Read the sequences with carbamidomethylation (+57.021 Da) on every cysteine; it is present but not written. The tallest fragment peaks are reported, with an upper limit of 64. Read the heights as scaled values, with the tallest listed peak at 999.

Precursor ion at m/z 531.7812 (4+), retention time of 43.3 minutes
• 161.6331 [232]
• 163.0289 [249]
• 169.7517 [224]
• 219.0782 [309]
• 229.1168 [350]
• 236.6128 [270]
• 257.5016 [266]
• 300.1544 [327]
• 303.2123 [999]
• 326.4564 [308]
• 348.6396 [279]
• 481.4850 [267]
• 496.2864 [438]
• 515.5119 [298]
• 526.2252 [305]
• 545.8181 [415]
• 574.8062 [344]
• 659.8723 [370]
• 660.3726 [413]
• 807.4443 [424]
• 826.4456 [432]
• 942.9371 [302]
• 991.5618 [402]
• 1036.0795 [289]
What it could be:
  IDMLDFADLVALNKFDKR | 90%
Modifications: none; Elemental formula: C96H154N24O28S; Error: -6.0 ppm; Matched intensity: 54%; Bond coverage: 7 of 17; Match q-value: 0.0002; Source protein: Fused isobutyryl-CoA mutase (icmF, A5FHG1); Position in protein: 331-348; Organism: Flavobacterium johnsoniae; Order not shown by the fragments: I1-D2, M3-L4, D5-A7, D8-L9, A11-L12, N13-D16, K17-R18
Marked peaks: y2 (303.2123), y6 (807.4443), y8 (991.5618), y8^2+ (496.2864), y9^2+ (545.8181), y11^2+ (659.8723), y14^2+ (826.4456), b2 (229.1168), internal-ADL (300.1544), y11^2+ isotope (660.3726)

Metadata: Derived from Flavobacterium johnsoniae UW101. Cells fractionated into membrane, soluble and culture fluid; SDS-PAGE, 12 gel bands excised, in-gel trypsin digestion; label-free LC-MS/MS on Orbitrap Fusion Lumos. Recorded for this sample: strain: UW101; material: soluble fraction; extract: SDS-PAGE gel bands, trypsin digest. Protease used: trypsin. Instrument = Orbitrap Fusion Lumos.